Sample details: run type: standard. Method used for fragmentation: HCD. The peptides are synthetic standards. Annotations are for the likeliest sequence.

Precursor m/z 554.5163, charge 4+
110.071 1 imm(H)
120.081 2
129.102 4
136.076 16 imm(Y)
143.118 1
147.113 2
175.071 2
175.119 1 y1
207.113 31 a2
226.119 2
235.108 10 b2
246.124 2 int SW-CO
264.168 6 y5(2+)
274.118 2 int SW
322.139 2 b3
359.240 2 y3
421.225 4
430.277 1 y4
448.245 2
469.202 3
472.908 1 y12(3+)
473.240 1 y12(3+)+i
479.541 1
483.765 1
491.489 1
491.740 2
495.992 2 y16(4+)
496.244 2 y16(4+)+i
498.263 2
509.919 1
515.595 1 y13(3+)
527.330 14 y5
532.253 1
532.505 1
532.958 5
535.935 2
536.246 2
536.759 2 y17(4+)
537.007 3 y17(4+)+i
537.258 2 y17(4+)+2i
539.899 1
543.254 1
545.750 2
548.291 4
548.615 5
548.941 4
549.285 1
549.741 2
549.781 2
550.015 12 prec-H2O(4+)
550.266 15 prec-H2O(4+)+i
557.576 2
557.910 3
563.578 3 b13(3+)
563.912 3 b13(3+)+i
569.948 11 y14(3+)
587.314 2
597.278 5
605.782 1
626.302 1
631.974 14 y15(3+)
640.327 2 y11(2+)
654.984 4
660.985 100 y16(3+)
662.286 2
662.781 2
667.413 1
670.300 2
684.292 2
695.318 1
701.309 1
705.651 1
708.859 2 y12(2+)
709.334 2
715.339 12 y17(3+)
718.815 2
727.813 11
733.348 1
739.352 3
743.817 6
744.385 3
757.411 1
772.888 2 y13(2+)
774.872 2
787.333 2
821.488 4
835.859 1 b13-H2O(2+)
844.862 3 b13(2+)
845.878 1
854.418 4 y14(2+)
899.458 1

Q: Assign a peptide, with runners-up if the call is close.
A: AYSWYQHQRSHEDPAALR - firm, 99%